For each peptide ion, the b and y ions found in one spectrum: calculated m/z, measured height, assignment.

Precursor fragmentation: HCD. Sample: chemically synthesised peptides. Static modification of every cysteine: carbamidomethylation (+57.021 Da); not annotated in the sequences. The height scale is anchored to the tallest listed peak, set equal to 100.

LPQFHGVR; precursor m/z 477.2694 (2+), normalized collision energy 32
175.119 6 y1
211.144 4 b2
234.638 2 y4 2+
274.187 1 y2
308.172 2 y5 2+
331.209 11 y3
339.203 2 b3
372.201 5 y6 2+
420.727 100 y7 2+
468.268 22 y4
615.336 41 y5
743.395 32 y6
840.448 13 y7

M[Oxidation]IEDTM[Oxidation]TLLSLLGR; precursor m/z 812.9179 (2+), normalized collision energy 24
175.119 8 y1
232.140 75 y2
261.127 77 b2
345.224 52 y3
390.169 52 b3
458.309 31 y4
505.196 27 b4
545.341 100 y5
560.823 1 y10 2+
606.244 18 b5
658.425 69 y6
682.858 6 y12 2+
739.400 3 y13 2+
753.279 10 b6
771.509 28 y7
854.327 9 b7
872.556 40 y8
967.411 19 b8
1019.592 30 y9
1080.495 21 b9
1120.639 32 y10
1167.527 8 b10
1235.666 65 y11
1280.611 5 b11
1364.709 93 y12
1393.695 10 b12
1450.717 2 b13
1477.793 3 y13

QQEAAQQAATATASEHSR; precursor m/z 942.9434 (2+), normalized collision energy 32
175.119 12 y1
257.124 30 b2
262.151 18 y2
386.167 21 b3
399.210 36 y3
457.204 7 b4
528.241 28 b5
615.284 29 y5
656.300 13 b6
686.322 29 y6
714.845 7 y14 2+
784.358 6 b7
787.369 40 y7
814.885 7 y16 2+
855.396 7 b8
858.406 46 y8
926.433 17 b9
959.454 75 y9
1030.491 100 y10
1101.528 100 y11
1229.587 78 y12
1357.646 52 y13
1428.683 36 y14
1499.720 27 y15
1628.762 25 y16

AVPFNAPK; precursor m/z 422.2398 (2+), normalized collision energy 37
147.113 16 y1
171.113 19 b2
244.166 100 y2
315.203 25 y3
337.187 25 y6 2+
429.246 27 y4
576.314 54 y5
673.367 24 y6

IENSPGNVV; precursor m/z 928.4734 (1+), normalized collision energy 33
217.155 3 y2
243.134 23 b2
331.198 2 y3
357.177 15 b3
444.209 15 b4
485.272 100 y5
541.262 3 b5
572.304 10 y6
598.283 2 b6
712.326 7 b7
811.394 7 b8